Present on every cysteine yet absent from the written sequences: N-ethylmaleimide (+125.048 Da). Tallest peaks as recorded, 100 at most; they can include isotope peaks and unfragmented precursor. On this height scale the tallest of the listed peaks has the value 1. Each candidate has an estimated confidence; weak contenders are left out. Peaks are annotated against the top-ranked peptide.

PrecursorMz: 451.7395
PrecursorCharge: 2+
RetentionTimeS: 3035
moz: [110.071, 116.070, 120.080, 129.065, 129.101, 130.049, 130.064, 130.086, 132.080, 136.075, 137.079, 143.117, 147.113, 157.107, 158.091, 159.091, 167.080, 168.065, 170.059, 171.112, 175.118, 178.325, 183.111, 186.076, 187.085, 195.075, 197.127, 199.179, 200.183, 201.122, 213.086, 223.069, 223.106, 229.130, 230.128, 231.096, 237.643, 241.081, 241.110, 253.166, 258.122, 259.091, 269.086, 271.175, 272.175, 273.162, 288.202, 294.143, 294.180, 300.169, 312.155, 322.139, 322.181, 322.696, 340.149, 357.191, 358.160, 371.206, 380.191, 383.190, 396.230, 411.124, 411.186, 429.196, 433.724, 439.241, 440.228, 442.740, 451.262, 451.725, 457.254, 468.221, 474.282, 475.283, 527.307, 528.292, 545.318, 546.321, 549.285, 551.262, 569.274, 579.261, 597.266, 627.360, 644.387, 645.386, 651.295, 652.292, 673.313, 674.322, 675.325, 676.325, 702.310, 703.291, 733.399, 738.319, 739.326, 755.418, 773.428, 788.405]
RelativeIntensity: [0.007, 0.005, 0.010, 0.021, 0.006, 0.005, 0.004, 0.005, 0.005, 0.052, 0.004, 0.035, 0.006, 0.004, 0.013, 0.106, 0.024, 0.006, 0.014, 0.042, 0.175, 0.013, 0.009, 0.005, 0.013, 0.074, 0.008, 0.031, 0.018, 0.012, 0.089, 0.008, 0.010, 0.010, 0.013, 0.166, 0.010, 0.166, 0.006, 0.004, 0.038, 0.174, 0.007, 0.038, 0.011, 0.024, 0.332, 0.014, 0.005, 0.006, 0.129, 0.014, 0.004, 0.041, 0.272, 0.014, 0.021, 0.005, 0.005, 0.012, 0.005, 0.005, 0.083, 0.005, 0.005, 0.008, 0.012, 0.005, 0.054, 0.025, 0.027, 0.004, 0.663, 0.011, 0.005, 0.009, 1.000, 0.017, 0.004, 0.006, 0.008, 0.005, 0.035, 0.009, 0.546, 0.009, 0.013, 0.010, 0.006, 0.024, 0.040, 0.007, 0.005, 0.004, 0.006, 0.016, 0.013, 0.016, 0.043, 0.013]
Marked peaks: y1 (175.118), y2 (288.202), y3 (474.282), y4 (545.318), y4^2+ (273.162), y5 (644.387), y5^2+ (322.696), y6 (773.428), b2 (259.091), b3 (358.160), b4 (429.196), y1-H2O (157.107), y1-NH3 (158.091), y2-NH3 (271.175), y3-NH3 (457.254), y4-H2O (527.307), y4-NH3 (528.292), y5-NH3 (627.360), y6-H2O (755.418), b2-H2O (241.081), b3-H2O (340.149), b4-H2O (411.186), b5-H2O (597.266), a2 (231.096), int VA-CO (143.117), int VA (171.112), int AW-CO (230.128), int AW (258.122), int WL-CO (272.175), int WL (300.169), int VAW (357.191), int AWL (371.206), Imm-W (159.091), y3 isotope (475.283), y4 isotope (546.321), y5 isotope (645.386)
Proposed peptides: {"EEVAWLR": 0.99}
PTMs: none | Chemical formula: C41H63N11O12 | Backbone bonds with an ion: 6 of 6 | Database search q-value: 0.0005 | From protein: BY PROTMAP: gi|472584037|gb|EMS21653.1| L-arabinokinase [Rhodosporidium toruloides NP11] gi|647400321|emb|CDR45695.1| RHTO0S11e03422g1_1 [Rhodosporidium toruloides] (FGENESH: predicted gene_3.128, A0A0K3CF54) | Precursor neutral mass: 901.464 Da

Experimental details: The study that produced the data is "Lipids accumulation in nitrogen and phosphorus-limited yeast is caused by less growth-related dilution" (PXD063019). Species in the dataset: Yarrowia lipolytica and Rhodotorula toruloides. Sample conditions: strain: IFO0880; material: cells; method: label-free data-dependent acquisition, Orbitrap Fusion Lumos. For digestion, trypsin was used. MS/MS fragmentation: HCD.